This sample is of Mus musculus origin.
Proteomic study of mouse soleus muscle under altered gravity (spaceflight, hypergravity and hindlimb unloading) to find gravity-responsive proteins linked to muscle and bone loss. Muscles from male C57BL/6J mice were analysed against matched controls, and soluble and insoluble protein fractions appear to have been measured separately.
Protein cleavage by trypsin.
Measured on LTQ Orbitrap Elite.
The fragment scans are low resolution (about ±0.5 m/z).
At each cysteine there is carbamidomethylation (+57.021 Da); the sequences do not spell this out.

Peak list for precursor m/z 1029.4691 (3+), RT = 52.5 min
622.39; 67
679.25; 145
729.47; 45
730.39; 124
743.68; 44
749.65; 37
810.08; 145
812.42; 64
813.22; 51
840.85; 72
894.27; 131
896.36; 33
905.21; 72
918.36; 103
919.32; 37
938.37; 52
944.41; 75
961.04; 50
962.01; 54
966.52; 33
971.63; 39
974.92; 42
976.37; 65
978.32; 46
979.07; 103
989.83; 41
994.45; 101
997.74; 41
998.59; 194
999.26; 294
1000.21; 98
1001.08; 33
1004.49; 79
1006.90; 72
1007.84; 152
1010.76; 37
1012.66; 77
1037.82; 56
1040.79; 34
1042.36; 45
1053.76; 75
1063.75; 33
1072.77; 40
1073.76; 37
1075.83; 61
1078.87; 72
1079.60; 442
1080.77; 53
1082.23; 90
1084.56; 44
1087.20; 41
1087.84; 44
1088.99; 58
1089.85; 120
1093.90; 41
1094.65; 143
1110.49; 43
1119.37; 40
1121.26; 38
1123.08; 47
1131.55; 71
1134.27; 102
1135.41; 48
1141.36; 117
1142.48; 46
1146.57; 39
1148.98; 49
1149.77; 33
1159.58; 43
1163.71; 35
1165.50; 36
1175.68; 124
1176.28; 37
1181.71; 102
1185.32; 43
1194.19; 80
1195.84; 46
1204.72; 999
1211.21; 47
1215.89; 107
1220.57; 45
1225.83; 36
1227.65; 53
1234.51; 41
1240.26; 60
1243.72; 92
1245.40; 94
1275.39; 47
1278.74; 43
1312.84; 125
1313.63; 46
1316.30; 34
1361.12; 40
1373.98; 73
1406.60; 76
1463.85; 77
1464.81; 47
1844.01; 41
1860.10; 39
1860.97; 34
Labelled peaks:
944.41: y10
1243.72: y13 +P[+15.9949]GE
812.42: y17(2+)
840.85: y18(2+) +G
1006.90: y21(2+) +GFQ
1204.72: y25(2+)
679.25: b8
1131.55: b13
1278.74: b14 +F
1406.60: b15 +Q
1844.01: b20
1007.84: b22(2+) +P[+15.9949]G
998.59: b22-H2O(2+) or y21-NH3(2+)
Plausible peptides:
1. GLP[+15.9949]GPP[+15.9949]GAP[+15.9949]GPQGFQGPPGEP[+15.9949]GEPGGSGP[+15.9949]M[+15.9949]GPR 15%
2. GLP[+15.9949]GP[+15.9949]PGAP[+15.9949]GPQGFQGPPGEP[+15.9949]GEP[+15.9949]GGSGPM[+15.9949]GPR 10%
3. GLP[+15.9949]GP[+15.9949]PGAP[+15.9949]GPQGFQGPPGEP[+15.9949]GEP[+15.9949]GGSGP[+15.9949]MGPR 5%
Neutral mass: 3085.385 Da